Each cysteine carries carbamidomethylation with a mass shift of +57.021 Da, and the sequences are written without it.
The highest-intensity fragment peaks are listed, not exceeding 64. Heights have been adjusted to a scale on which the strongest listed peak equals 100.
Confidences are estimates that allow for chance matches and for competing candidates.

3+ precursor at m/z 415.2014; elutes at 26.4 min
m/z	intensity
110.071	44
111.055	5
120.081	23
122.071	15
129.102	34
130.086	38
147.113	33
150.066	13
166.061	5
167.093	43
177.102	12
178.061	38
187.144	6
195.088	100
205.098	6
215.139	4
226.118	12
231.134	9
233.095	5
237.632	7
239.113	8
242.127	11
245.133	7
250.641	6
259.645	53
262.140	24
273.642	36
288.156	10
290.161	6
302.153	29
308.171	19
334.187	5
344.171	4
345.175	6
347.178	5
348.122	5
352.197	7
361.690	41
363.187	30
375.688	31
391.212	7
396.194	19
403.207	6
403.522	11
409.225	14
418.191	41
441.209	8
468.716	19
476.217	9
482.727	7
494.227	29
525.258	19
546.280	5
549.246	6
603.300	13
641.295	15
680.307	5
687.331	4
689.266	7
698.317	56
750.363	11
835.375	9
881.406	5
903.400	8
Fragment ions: {"y1 +K": 147.113, "y2 +D": 262.140, "y3 +T": 363.187, "y4 +M": 494.227, "y5 +F": 641.295, "y6 +G": 698.317, "y7 +H": 835.375, "y7++": 418.191, "y8++ +T": 468.716, "y9++ +L": 525.258, "y10+++ +H": 396.194, "b2 +GH": 195.088, "b3 +L": 308.171, "b5 +TH": 546.280, "b5++": 273.642, "b6 +G": 603.300, "b6++": 302.153, "b7 +F": 750.363, "b7++": 375.688, "b8 +M": 881.406, "b8++": 441.209, "b10++ +TD": 549.246, "y1-H2O": 129.102, "y1-NH3": 130.086, "y3-H2O": 345.175, "y4-H2O": 476.217, "y6-H2O": 680.307, "b3-H2O": 290.161, "b4-H2O": 391.212, "b9-H2O++": 482.727, "a2": 167.093, "internal GF-CO": 177.102, "internal LT-CO": 187.144, "internal GF": 205.098, "internal LT": 215.139, "internal MT": 233.095, "internal TH": 239.113, "internal HLT-H2O": 334.187, "internal MTD": 348.122, "internal HLT": 352.197, "immonium H": 110.071, "immonium F": 120.081}
Call: GHLTHGFMTDK
P(correct): 99%
Other candidates: none in contention
Modified residues: none
Chemical formula: C54H82N16O16S
Monoisotopic mass: 1242.5815 Da
Share of listed intensity explained: 74%
Protein: Serine hydroxymethyltransferase, cytosolic (SHMT1, P34896)
Position in protein: 147-157
Order not shown by the fragments: none

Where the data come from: The sample originates from Homo sapiens. Ions fragmented via HCD.